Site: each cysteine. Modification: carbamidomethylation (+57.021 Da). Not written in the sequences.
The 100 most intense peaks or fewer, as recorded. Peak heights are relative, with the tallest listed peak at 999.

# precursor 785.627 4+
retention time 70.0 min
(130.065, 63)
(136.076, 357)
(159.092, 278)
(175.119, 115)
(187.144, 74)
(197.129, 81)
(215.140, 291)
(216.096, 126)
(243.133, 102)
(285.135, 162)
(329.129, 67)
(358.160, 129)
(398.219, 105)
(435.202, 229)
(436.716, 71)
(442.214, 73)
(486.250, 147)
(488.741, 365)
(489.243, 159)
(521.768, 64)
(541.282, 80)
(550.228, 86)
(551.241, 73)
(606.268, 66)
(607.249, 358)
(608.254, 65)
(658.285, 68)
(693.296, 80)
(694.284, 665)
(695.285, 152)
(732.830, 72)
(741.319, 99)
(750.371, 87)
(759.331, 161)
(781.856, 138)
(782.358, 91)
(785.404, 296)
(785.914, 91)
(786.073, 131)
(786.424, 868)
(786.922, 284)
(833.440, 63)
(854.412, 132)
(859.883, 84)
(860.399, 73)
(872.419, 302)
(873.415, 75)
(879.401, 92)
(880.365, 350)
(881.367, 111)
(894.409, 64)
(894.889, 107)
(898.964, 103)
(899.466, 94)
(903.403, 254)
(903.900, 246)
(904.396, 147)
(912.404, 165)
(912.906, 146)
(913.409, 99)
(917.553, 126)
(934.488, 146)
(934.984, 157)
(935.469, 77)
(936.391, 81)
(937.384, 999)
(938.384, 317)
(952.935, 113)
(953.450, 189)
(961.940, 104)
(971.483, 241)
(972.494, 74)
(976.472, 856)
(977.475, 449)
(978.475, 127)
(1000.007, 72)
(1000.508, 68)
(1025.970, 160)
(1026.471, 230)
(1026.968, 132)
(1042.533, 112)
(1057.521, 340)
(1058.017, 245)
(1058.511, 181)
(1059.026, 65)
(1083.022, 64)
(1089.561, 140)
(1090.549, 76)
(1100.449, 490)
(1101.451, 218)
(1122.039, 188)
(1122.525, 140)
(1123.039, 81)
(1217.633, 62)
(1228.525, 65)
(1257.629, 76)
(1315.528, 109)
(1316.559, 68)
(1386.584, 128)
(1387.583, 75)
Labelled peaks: y1+ +R at 175.12 | y6+ at 750.37 | y8+ +PE at 976.47 | y8++ at 488.74 | y9+ +L at 1089.56 | y10+ +Q at 1217.63 | y23+++ at 860.40 | b2+ +FH at 285.14 | b3+ +I at 398.22 | b13++ at 781.86 | b16++ +SSS at 912.40 | b17++ +V at 961.94 | b18++ +Q at 1025.97 | b6-H2O++ at 358.16 | b15-H2O++ at 859.88 | b16-H2O++ at 903.40 | b17-H2O++ at 952.94 | b20-H2O++ at 1122.04 | b20-NH3++ at 1122.53 | imm Y at 136.08 | y8++ iso1 at 489.24 | b13++ iso1 at 782.36 | b16-H2O++ iso1 at 903.90 | b16-H2O++ iso2 at 904.40 | b16++ iso1 at 912.91 | b16++ iso2 at 913.41 | y8+ iso1 at 977.48 | y8+ iso2 at 978.48 | b18++ iso1 at 1026.47 | b18++ iso2 at 1026.97
Plausible peptides: {"FHIYN(+0.98)GTRPCESVSSSVQLPEDELFAR": "probable"}
Modified residues: deamidation on N5
Chemical formula: C137H207N37O46S
Theoretical neutral mass: 3138.4717 Da
Matched intensity: 32%
Cleavages seen: 10 of 26
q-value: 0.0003
Source protein: Ubiquitin carboxyl-terminal hydrolase 9X (Usp9x, P70398)
Residues: 184-210
Taxon: Mus musculus
Order not shown by the fragments: F1-H2, N5-V13, P20-E21, D22-A26

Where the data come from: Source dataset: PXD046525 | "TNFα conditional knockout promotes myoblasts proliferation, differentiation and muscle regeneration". Taxonomy: Mus musculus. Experimental condition: material: primary myoblasts; genotype: floxed control (Tnf flox); time: 2 days differentiation; extract: cytoplasmic protein fraction. Enzyme used for proteolysis: trypsin. Instrument = Orbitrap Exploris 480; fragmentation = HCD.